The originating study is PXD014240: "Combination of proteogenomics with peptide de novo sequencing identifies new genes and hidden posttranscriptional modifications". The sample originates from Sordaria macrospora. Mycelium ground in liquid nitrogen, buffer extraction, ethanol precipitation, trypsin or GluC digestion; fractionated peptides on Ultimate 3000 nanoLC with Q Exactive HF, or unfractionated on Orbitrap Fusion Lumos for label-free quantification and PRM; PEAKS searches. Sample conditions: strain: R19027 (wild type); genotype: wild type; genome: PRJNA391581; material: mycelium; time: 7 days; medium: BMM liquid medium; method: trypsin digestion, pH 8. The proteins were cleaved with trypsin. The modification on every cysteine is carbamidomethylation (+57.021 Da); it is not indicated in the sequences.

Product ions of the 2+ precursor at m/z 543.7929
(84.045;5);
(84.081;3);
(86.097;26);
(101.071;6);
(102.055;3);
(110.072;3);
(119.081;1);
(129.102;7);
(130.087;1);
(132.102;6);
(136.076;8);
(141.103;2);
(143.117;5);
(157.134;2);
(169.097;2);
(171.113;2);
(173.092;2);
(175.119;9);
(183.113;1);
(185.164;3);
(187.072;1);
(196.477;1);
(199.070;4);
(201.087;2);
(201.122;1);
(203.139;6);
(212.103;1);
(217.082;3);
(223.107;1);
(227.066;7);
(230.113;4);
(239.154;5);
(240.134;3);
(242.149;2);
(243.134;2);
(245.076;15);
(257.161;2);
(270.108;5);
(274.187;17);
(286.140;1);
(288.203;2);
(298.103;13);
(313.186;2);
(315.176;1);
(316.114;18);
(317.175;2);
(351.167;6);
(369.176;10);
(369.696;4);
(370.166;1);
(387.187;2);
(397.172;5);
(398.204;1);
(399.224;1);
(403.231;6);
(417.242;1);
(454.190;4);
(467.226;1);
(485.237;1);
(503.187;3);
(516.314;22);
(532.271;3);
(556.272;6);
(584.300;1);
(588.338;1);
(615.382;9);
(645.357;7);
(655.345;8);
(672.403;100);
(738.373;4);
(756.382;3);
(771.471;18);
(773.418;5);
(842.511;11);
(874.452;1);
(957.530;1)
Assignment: EDAVGVLEVR [confident, 99%]
Mods: none
Share of listed intensity explained: 66%
Cleavages seen: 9 of 9
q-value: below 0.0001
Precursor neutral mass: 1085.571 Da
Marked peaks:
y1: 175.119
y2: 274.187
y3: 403.231
y4: 516.314
y5: 615.382
y6: 672.403
y7: 771.471
y8: 842.511
y9: 957.530
b2: 245.076
b3: 316.114
y2-17: 257.161
b2-18: 227.066
b3-18: 298.103
b4-18: 397.172
b5-18: 454.190
a1: 102.055
a2: 217.082
internal AV-28: 143.117
internal AV: 171.113
internal DA: 187.072
internal LE: 243.134
internal DAV: 286.140
internal GVLE: 399.224
E-18 immonium: 84.045
L/I immonium: 86.097